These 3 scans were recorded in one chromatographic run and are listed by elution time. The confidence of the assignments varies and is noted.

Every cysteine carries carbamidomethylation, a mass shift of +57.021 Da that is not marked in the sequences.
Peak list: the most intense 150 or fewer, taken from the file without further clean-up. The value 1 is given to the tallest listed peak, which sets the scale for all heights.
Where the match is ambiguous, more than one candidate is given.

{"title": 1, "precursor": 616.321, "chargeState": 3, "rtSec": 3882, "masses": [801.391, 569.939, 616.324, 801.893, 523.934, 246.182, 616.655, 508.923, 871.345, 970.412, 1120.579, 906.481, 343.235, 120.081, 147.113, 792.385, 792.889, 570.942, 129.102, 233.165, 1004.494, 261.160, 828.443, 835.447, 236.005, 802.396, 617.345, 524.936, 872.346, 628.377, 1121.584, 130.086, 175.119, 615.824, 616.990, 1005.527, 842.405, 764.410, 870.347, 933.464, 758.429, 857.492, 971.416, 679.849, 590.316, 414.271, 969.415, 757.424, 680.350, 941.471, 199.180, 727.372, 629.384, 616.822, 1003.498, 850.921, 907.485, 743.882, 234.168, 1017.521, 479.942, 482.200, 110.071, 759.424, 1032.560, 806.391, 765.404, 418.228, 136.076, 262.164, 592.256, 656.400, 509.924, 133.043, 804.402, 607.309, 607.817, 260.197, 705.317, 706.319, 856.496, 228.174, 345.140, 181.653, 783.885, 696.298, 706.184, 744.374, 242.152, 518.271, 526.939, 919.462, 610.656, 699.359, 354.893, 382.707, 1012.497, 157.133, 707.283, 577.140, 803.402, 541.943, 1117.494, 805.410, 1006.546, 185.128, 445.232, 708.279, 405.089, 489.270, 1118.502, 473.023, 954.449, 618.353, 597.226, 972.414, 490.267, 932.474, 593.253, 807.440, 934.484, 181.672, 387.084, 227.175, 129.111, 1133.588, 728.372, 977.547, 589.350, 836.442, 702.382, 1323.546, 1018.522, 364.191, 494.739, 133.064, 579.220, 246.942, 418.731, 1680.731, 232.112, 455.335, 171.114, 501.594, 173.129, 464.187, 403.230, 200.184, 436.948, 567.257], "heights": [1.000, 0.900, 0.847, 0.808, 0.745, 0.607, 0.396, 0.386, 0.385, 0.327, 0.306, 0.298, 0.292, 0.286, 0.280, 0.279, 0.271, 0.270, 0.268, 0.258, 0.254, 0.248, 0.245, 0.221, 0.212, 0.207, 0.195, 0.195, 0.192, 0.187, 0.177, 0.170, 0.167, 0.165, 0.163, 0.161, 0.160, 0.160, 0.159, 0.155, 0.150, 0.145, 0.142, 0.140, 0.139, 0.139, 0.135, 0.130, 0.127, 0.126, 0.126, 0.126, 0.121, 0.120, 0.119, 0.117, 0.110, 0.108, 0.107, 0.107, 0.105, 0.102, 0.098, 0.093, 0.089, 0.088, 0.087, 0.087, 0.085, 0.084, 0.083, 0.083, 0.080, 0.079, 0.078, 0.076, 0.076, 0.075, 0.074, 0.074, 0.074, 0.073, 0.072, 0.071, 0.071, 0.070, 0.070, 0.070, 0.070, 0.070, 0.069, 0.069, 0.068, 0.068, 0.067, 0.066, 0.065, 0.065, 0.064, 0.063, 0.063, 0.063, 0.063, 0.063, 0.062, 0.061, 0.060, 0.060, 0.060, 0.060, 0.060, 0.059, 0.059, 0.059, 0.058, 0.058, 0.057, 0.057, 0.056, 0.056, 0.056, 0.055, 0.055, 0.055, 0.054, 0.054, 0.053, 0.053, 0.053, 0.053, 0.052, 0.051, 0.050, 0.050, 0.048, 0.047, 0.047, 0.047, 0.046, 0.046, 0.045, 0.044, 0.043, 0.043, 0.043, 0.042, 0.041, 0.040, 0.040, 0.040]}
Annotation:
110.071: immonium H
120.081: immonium F
129.102: y1-H2O
129.111: a1
130.086: y1-NH3
136.076: immonium Y
147.113: y1
242.152: internal AAV
246.182: y2
345.140: internal TGAD
364.191: y7^2
382.707: b6^2
418.228: b7^2
418.731: b7^2 iso1
445.232: b8-NH3^2
489.270: y5
518.271: b4
590.316: y6
616.324: parent^3
616.655: parent^3 iso1
616.990: parent^3 iso2
679.849: b12^2
680.350: b12^2 iso1
699.359: b13-H2O^2
727.372: y7
728.372: y7 iso1
743.882: b14^2
764.410: b6
792.385: b15-H2O^2
792.889: b15-H2O^2 iso1
801.391: b15^2
801.893: b15^2 iso1
802.396: b15^2 iso2
835.447: b7
842.405: y8
850.921: b16^2
906.481: b8
907.485: b8 iso1
941.471: y9
1012.497: y10
1120.579: b10
1121.584: b10 iso1
Ranking:
1. RPTYVFAAVDHTGADVK: 99%
Formula: C83H127N23O25; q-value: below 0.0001

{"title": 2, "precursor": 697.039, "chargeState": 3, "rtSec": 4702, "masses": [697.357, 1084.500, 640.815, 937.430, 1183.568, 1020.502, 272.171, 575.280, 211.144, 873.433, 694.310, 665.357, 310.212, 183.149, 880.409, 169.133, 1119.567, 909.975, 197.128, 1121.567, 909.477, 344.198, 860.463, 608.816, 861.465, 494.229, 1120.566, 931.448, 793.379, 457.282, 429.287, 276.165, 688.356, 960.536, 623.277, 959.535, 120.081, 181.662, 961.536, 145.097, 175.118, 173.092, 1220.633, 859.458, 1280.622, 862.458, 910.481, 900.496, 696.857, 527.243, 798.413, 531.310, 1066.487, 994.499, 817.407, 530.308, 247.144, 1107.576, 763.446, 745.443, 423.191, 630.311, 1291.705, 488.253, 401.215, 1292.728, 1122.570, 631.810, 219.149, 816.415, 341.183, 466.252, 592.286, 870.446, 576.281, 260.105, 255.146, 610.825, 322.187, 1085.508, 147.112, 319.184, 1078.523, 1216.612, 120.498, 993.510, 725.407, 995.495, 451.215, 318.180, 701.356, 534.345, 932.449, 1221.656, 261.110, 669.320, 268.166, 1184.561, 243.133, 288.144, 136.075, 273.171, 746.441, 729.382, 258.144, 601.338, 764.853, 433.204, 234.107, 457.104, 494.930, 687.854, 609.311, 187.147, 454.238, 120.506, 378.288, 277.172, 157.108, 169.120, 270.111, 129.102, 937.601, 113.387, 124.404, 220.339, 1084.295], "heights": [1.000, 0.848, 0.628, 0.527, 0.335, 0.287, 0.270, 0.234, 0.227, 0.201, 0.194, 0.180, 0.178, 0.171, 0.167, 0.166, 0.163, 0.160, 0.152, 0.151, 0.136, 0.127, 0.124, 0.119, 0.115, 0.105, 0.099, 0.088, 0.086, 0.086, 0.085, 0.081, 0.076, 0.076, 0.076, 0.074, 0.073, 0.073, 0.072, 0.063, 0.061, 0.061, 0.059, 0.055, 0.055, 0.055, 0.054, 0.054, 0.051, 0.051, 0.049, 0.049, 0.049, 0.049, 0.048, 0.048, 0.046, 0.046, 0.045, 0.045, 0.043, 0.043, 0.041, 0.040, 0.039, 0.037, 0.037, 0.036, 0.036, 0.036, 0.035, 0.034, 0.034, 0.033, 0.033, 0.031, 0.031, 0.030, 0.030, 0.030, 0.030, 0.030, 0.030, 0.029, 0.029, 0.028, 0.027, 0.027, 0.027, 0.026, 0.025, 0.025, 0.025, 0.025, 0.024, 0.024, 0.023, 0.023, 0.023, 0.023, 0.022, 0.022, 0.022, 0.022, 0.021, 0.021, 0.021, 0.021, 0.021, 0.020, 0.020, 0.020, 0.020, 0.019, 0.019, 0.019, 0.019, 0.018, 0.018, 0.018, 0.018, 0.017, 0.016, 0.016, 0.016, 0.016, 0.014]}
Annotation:
120.081: b2-NH3^2
157.108: y1-H2O
175.118: y1
255.146: y2-NH3
272.171: y2
610.825: b12^2
630.311: y5
701.356: y6
725.407: b7
798.413: y7
862.458: b9-NH3
909.477: b18^2
909.975: b18^2 iso1
910.481: b18^2 iso2
994.499: b10
995.495: b10 iso1
1107.576: b11
1291.705: b13
Ranking:
1. VRPGDLSPGDLLAPAKDDPR: 90%
Formula: C90H149N27O30; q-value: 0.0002
Probable second peptide in the scan: LPVFGSVAEAM(ox)EK [z=2] - y1 147.112, b2 211.144, b3 310.212, y3 423.191, b4 457.282, y4 494.229, b6 601.338, y6 694.310, y7 793.379, y8 880.409, y9 937.430, y10 1084.500, y11 1183.568, y12 1280.622

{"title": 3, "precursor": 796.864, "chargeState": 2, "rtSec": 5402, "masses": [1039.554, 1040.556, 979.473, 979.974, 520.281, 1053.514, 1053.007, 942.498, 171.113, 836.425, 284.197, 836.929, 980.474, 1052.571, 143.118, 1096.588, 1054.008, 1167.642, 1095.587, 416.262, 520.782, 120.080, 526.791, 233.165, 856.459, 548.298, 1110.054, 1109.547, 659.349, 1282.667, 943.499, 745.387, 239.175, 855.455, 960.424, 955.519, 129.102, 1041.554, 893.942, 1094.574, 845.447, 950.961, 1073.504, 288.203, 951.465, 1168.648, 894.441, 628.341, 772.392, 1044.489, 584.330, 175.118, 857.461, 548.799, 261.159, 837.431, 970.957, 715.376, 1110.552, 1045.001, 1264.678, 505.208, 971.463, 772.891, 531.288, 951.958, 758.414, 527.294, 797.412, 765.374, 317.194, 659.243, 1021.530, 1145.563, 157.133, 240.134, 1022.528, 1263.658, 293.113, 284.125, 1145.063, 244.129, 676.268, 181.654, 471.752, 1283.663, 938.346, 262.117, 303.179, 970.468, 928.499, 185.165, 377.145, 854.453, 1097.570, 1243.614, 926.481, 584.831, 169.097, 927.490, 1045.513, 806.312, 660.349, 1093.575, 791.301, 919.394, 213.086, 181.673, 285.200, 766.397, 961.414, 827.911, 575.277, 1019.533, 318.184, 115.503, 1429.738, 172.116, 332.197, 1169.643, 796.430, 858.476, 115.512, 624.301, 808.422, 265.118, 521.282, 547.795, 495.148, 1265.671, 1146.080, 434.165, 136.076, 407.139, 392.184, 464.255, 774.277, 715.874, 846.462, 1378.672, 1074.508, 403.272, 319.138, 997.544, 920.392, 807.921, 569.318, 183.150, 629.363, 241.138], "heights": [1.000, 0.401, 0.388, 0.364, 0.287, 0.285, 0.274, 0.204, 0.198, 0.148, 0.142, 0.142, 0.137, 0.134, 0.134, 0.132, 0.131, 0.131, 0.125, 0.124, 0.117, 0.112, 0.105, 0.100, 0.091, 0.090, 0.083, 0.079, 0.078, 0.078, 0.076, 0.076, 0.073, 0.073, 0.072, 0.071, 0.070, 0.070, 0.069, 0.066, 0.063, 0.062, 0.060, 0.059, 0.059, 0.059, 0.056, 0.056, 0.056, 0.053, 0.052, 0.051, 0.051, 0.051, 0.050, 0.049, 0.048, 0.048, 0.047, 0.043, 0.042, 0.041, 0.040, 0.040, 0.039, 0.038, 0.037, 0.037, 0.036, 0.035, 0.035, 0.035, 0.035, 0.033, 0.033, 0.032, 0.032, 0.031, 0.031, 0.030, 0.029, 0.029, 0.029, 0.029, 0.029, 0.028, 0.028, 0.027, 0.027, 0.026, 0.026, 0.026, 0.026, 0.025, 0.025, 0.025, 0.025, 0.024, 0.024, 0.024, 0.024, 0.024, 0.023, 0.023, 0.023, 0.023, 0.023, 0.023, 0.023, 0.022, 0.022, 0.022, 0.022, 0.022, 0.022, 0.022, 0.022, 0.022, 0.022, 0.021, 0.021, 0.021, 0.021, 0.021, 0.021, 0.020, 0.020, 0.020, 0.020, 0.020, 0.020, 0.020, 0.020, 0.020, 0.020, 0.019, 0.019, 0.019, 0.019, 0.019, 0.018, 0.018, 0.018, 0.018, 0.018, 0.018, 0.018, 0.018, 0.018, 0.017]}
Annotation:
175.118: y1
303.179: y2
407.139: b4
531.288: y4
628.341: y5
960.424: y8
1073.504: y9
1074.508: y9 iso1
1243.614: y11
Ranking:
1. AMM(ox)GILGCDPLDQR: 65%
2. AM(ox)MGILGCDPLDQR: 20%
Probable second peptide in the scan: VALFGNDGANFDKPPSVQDVAAR [z=3] - b2 171.113, b3 284.197, y3 317.194, y4 416.262, y6 659.349, y7 758.414, y8 845.447, y9 942.498, y10 1039.554, y11 1167.642, y12 1282.667, y13 1429.738

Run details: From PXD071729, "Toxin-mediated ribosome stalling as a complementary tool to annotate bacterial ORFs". Derived from Mycobacterium tuberculosis H37Rv. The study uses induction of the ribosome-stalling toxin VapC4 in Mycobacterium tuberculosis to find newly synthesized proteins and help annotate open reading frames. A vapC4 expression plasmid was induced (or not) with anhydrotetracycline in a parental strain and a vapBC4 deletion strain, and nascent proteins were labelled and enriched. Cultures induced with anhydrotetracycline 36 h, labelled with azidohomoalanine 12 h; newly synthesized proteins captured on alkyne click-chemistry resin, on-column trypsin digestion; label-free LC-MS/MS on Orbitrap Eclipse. Proteolysis was carried out with trypsin. Spectrometer: Orbitrap Eclipse.